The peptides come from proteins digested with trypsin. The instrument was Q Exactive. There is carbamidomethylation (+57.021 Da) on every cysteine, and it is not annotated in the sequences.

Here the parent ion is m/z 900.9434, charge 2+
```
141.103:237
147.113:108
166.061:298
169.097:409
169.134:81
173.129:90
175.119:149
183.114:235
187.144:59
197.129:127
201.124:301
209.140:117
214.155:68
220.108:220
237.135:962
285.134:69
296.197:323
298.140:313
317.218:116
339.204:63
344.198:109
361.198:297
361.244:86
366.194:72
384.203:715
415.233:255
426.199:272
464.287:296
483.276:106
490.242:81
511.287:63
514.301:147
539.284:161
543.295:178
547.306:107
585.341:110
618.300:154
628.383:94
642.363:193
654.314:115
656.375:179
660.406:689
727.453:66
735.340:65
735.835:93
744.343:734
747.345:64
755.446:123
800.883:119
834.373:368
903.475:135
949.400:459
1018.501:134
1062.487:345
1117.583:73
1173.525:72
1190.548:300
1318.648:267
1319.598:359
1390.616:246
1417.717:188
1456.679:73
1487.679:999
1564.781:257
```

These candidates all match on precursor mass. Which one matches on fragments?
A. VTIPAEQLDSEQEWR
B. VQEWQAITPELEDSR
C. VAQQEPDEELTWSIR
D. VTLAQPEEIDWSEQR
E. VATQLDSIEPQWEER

A, namely VTIPAEQLDSEQEWR.

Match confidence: near certain
Labelled peaks: 1487.679 -> y12, 744.343 -> y12++, 949.400 -> y7, 169.097 -> internal PA, 834.373 -> y6, 1319.598 -> y10, 1062.487 -> y8, 296.197 -> b3-H2O, 298.140 -> internal PAE, 201.124 -> b2, 1190.548 -> y9, 361.198 -> y2, 464.287 -> b5-H2O, 426.199 -> internal PAEQ, 1390.616 -> y11, 141.103 -> internal PA-CO, 183.114 -> b2-H2O, 539.284 -> internal PAEQL, 618.300 -> y4, 175.119 -> y1, 800.883 -> y13++, 654.314 -> internal PAEQLD, 735.835 -> y12-NH3++, 173.129 -> a2, 490.242 -> y3, 1173.525 -> y9-NH3, 735.340 -> y12-H2O++, 747.345 -> y5